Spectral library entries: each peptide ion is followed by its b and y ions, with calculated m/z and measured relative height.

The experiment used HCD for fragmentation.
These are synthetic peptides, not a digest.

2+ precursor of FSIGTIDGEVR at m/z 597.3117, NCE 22
x=175.119 y=40 y1; x=235.108 y=310 b2; x=274.187 y=90 y2; x=348.192 y=60 b3
x=395.209 y=20 y7^2; x=403.230 y=10 y3; x=405.213 y=90 b4; x=423.719 y=10 y8^2
x=460.251 y=140 y4; x=480.261 y=659 y9^2; x=506.261 y=60 b5; x=523.777 y=80 y10^2
x=575.278 y=370 y5; x=619.345 y=50 b6; x=688.362 y=350 y6; x=734.372 y=40 b7
x=789.410 y=270 y7; x=846.432 y=999 y8; x=920.436 y=10 b9; x=959.516 y=280 y9
x=1046.548 y=90 y10

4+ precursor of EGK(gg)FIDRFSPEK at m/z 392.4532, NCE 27
x=147.113 y=210 y1; x=187.108 y=30 y3^2; x=276.155 y=30 y2; x=331.178 y=20 y8^3
x=373.208 y=150 y3; x=380.201 y=20 y9^3; x=382.208 y=140 y6^2; x=429.209 y=20 b3
x=439.722 y=999 y7^2; x=460.240 y=30 y4; x=460.914 y=30 y10^3; x=479.921 y=10 y11^3
x=496.264 y=699 y8^2; x=569.798 y=300 y9^2; x=607.309 y=20 y5; x=878.437 y=30 y7

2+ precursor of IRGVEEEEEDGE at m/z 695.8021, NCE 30
x=148.060 y=799 y1; x=205.082 y=849 y2; x=270.192 y=140 b2; x=320.109 y=290 y3
x=407.209 y=110 b7^2; x=426.282 y=290 b4; x=449.151 y=110 y4; x=471.730 y=120 b8^2
x=536.251 y=60 b9^2; x=555.325 y=470 b5; x=578.194 y=40 y5; x=593.765 y=90 b10^2
x=684.367 y=589 b6; x=813.410 y=829 b7; x=942.453 y=999 b8; x=1071.495 y=899 b9
x=1186.522 y=859 b10; x=1243.544 y=330 b11; x=1277.513 y=40 y11

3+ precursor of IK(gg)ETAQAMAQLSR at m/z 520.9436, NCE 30
x=175.119 y=90 y1; x=252.150 y=20 y4^2; x=262.151 y=120 y2; x=329.182 y=100 b5^2
x=353.189 y=40 y6^2; x=356.229 y=40 b2; x=375.235 y=220 y3; x=393.211 y=220 b6^2
x=428.730 y=110 b7^2; x=485.272 y=70 b3; x=503.294 y=450 y4; x=574.331 y=999 y5
x=586.320 y=90 b4; x=650.340 y=30 b11^2; x=657.357 y=390 b5; x=705.371 y=539 y6
x=776.408 y=470 y7; x=785.415 y=210 b6; x=856.452 y=340 b7; x=904.467 y=40 y8
x=987.493 y=30 b8; x=1058.530 y=20 b9

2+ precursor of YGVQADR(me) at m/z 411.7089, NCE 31
x=189.135 y=390 y1; x=221.092 y=460 b2; x=252.132 y=20 y4^2; x=301.666 y=20 y5^2
x=304.162 y=80 y2; x=320.160 y=50 b3; x=375.199 y=460 y3; x=503.257 y=849 y4
x=602.326 y=270 y5; x=659.347 y=999 y6

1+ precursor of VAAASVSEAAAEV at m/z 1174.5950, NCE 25
x=242.150 y=50 b3; x=247.129 y=30 y2; x=313.187 y=120 b4; x=389.203 y=40 y4
x=400.219 y=210 b5; x=460.240 y=40 y5; x=499.287 y=340 b6; x=586.320 y=100 b7
x=589.283 y=40 y6; x=676.315 y=200 y7; x=715.362 y=509 b8; x=775.383 y=40 y8
x=786.399 y=999 b9; x=857.436 y=979 b10; x=928.473 y=649 b11; x=1004.490 y=30 y11
x=1057.516 y=480 b12